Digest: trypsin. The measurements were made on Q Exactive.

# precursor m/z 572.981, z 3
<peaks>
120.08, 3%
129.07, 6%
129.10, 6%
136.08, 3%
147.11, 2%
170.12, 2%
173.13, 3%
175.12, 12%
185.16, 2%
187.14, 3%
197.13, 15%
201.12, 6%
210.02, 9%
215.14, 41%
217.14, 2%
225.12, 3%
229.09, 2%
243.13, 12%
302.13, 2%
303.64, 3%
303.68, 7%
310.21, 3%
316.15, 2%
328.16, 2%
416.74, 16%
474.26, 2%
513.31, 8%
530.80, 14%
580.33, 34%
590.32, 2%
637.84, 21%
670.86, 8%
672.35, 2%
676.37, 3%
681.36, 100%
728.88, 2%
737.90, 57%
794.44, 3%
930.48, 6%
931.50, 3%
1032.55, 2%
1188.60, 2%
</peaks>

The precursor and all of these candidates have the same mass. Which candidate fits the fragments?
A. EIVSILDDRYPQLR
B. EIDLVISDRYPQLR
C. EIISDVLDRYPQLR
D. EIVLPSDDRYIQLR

Best fit: C
Series b and y, matched ions: 8 for A, 8 for B, 11 for C and 5 for D.

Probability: 99%
Assignments:
| m/z | ion |
|---|---|
| 175.12 | y1+ |
| 513.31 | y4+ |
| 416.74 | y6++ |
| 474.26 | y7++ |
| 530.80 | y8++ |
| 580.33 | y9++ |
| 637.84 | y10++ |
| 681.36 | y11++ |
| 737.90 | y12++ |
| 794.44 | y13++ |
| 243.13 | b2+ |
| 930.48 | y7-NH3+ |
| 672.35 | y11-H2O++ |
| 225.12 | b2-H2O+ |
| 215.14 | a2+ |
| 173.13 | int IS-CO |
| 201.12 | int IS |
| 302.13 | int SDV |
| 316.15 | int ISD |
| 136.08 | Y immonium |